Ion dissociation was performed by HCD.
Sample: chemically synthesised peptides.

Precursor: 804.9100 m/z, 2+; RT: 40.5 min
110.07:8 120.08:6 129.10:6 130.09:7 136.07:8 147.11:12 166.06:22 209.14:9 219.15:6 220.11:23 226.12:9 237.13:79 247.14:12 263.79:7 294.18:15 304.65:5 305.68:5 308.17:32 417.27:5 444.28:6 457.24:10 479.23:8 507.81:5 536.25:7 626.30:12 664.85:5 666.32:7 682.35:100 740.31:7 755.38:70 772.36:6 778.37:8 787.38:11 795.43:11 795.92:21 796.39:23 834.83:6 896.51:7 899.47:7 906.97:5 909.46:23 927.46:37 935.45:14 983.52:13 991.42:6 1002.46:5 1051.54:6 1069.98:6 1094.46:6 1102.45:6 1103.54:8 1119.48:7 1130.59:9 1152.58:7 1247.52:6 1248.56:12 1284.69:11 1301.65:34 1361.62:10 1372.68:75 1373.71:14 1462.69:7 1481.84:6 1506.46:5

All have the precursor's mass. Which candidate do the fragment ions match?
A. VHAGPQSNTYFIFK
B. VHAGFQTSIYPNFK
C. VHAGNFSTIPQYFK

Selected: C, VHAGNFSTIPQYFK. Matched b and y ions per candidate: 8 for A, 8 for B and 17 for C.

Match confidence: firm, 99%
Peak assignments:
* 147.11 = y1
* 294.18 = y2
* 457.24 = y3
* 682.35 = y5
* 795.43 = y6
* 983.52 = y8
* 1130.59 = y9
* 1301.65 = y11
* 1372.68 = y12
* 755.38 = y13++
* 237.13 = b2
* 308.17 = b3
* 479.23 = b5
* 626.30 = b6
* 927.46 = b9
* 1152.58 = b11
* 1462.69 = b13
* 129.10 = y1-H2O
* 130.09 = y1-NH3
* 909.46 = b9-H2O
* 209.14 = a2
* 899.47 = a9
* 795.92 = p-H2O++
* 796.39 = p-NH3++
* 226.12 = int PQ
* 536.25 = int PQYF
* 110.07 = H immonium
* 120.08 = F immonium
* 136.07 = Y immonium